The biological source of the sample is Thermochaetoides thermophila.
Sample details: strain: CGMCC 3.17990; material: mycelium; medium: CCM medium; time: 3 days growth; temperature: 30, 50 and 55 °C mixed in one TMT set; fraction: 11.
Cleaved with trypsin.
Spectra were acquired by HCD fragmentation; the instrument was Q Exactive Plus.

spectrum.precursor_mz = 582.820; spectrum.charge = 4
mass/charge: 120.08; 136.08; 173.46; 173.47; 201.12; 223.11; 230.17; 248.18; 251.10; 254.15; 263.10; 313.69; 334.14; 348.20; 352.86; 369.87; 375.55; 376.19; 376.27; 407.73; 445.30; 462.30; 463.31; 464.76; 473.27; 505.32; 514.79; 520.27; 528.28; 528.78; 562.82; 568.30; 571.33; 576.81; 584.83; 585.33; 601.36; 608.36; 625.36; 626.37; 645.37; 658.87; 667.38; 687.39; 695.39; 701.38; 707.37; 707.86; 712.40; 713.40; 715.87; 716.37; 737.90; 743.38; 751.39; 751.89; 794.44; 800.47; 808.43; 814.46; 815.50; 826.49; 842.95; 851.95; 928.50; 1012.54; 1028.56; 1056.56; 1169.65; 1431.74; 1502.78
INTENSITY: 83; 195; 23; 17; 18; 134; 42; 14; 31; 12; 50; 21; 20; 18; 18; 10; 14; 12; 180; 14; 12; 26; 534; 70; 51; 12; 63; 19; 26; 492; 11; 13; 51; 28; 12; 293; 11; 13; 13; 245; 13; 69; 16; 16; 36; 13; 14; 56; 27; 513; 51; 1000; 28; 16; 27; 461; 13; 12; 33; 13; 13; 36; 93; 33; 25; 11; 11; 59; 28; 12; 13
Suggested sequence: (tmt)-RADEINQIFDAISYSK(tmt) (0.99)
Mods: a TMT 6/10/11-plex tag on the N-terminus and a TMT 6/10/11-plex tag on K16
Molecular formula: C98[13C]8H168N24[15N]2O32
Matched intensity: 88%
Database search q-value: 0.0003
Protein's organism: Chaetomium thermophilum
Measured neutral mass: 2327.251 Da
Stretches of unproven order: R1-E4
Ion assignments: immonium F = 120.08 | immonium Y = 136.08 | internal IS = 201.12 | internal SY-CO = 223.11 | intact tag = 230.17 | internal SY = 251.10 | internal FD = 263.10 | y3++ = 313.69 | internal FDA = 334.14 | y4-H2O++ = 348.20 | internal IFD = 376.19 | y1 = 376.27 | b5++ = 407.73 | y2-H2O = 445.30 | y2 = 463.31 | b6++ = 464.76 | b7-NH3++ = 520.27 | b7++ = 528.78 | b8-NH3++ = 576.81 | b8++ = 585.33 | y3-H2O = 608.36 | y3 = 626.37 | y4-H2O = 695.39 | b4 = 701.38 | b10-H2O++ = 707.37 | b10-NH3++ = 707.86 | y4 = 713.40 | b10++ = 716.37 | b11-NH3++ = 743.38 | b11++ = 751.89 | b12++ = 808.43 | b5 = 814.46 | y5 = 826.49 | b13-H2O++ = 842.95 | b13++ = 851.95 | b6 = 928.50 | y7 = 1012.54 | a7 = 1028.56 | b7 = 1056.56 | b8 = 1169.65 | b10 = 1431.74 | b11 = 1502.78